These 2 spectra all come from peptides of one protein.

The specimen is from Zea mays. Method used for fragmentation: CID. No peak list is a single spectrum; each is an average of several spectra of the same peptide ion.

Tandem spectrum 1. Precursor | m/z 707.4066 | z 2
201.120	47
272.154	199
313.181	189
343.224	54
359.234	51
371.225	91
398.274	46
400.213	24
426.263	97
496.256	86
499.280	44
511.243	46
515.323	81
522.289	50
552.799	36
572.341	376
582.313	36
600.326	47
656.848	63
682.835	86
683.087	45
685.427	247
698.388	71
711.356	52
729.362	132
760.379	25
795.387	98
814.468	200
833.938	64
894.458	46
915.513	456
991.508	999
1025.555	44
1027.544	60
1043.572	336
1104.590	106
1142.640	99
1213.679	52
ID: SIAVQTEIGGVAIR
Probability: 99%
Peak annotations:
201.120	47	b2+
272.154	199	b3+
313.181	189	?
343.224	54	a4+
359.234	51	y3+
371.225	91	b4+
398.274	46	?
400.213	24	int AVQT
426.263	97	?
496.256	86	?
499.280	44	b5+
511.243	46	?
515.323	81	y5+
522.289	50	y10++
552.799	36	?
572.341	376	y6+
582.313	36	b6-H2O+
600.326	47	b6+
656.848	63	?
682.835	86	?
683.087	45	?
685.427	247	y7+
698.388	71	precursor-H2O++
711.356	52	b7-H2O+
729.362	132	b7+
760.379	25	?
795.387	98	?
814.468	200	y8+
833.938	64	?
894.458	46	?
915.513	456	y9+
991.508	999	?
1025.555	44	y10-H2O+
1027.544	60	?
1043.572	336	y10+
1104.590	106	?
1142.640	99	y11+
1213.679	52	y12+

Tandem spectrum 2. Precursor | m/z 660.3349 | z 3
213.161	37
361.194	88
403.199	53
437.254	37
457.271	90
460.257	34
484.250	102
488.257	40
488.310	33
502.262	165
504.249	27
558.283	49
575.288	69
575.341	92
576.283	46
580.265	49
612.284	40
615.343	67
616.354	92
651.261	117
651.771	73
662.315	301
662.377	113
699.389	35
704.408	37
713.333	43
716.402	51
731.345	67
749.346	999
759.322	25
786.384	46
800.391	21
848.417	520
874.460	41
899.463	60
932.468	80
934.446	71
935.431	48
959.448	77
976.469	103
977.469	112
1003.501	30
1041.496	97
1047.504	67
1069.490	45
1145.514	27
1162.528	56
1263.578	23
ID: TMLGVLTTDAQVSSDVWR
Probability: 99%
Peak annotations:
213.161	37	?
361.194	88	y2+
403.199	53	b4+
437.254	37	?
457.271	90	?
460.257	34	y3+
484.250	102	b5-H2O+
488.257	40	?
488.310	33	?
502.262	165	b5+
504.249	27	?
558.283	49	?
575.288	69	y4+
575.341	92	?
576.283	46	y4+ isotope
580.265	49	?
612.284	40	?
615.343	67	b6+
616.354	92	?
651.261	117	?
651.771	73	?
662.315	301	y5+
662.377	113	?
699.389	35	?
704.408	37	?
713.333	43	?
716.402	51	b7+
731.345	67	y6-H2O+
749.346	999	y6+
759.322	25	?
786.384	46	?
800.391	21	?
848.417	520	y7+
874.460	41	?
899.463	60	?
932.468	80	b9+
934.446	71	?
935.431	48	?
959.448	77	y8-NH3+
976.469	103	y8+
977.469	112	y8+ isotope
1003.501	30	b10+
1041.496	97	?
1047.504	67	y9+
1069.490	45	?
1145.514	27	y10-NH3+
1162.528	56	y10+
1263.578	23	y11+

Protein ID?
Arginine biosynthesis bifunctional protein ArgJ, chloroplastic (C0PF72).

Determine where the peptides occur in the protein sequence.
SIAVQTEIGGVAIR (215-228), TMLGVLTTDAQVSSDVWR (245-262).

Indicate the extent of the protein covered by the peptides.
The peptides include 32 of the 464 residues of the protein (7%).